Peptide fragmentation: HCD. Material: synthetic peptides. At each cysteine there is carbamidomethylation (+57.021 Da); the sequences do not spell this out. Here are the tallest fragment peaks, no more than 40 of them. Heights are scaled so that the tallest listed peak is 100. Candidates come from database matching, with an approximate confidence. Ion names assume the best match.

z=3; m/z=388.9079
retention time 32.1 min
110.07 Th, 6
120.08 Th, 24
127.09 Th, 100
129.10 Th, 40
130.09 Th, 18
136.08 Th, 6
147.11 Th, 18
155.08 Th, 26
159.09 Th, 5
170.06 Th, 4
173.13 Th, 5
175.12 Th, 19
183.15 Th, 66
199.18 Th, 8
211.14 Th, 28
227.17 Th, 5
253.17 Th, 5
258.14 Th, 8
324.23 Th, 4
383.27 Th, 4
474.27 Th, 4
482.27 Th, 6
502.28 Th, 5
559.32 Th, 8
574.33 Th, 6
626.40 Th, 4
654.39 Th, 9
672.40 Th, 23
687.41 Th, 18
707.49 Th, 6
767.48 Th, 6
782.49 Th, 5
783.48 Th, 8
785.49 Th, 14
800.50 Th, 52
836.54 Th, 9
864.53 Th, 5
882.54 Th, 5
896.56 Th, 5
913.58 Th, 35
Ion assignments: 147.11 y1 +K | 574.33 y5 | 687.41 y6 +L | 800.50 y7 +L | 913.58 y8 +L | 155.08 b2 +GP | 129.10 y1-18 | 130.09 y1-17 | 258.14 y2-18 | 782.49 y7-18 | 783.48 y7-17 | 896.56 y8-17 | 127.09 a2 | 183.15 PL-28 internal | 199.18 LL-28 internal | 211.14 PL internal | 227.17 LL internal | 324.23 PLL internal | 383.27 LLR internal
Putative peptide: GPPLLLRAAEK
How sure: 99%
Mods: none | Formula: C53H93N15O14 | Monoisotopic mass: 1163.7026 Da | Mass error: -0.7 ppm | Backbone bonds with an ion: 6 of 10 | Precursor neutral mass: 1163.702 Da | Residues the ladder does not order: G1-P2, R7-E10